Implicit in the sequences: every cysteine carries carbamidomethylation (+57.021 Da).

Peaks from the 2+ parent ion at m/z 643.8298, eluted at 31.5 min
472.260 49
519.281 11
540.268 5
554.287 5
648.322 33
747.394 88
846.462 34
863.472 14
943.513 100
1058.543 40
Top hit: DLDPVVEETAAK
Match probability: 0.99
Mods: none
Elemental formula: C55H91N13O22
Mass error: +3.8 ppm
Backbone bonds with an ion: 6 of 11
Ions assigned:
519.281,y5
648.322,y6
747.394,y7
846.462,y8
943.513,y9
472.260,y9 2+
1058.543,y10
540.268,b5
554.287,int(PVVEE)

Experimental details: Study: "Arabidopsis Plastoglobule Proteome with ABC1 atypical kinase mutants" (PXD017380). Organism(s): Arabidopsis thaliana. Recorded for this sample: strain: Col-0; time: 2.5 weeks growth; medium: soil, 16 hour photoperiod. Protease for the digest: trypsin. The measurements were made on Q Exactive.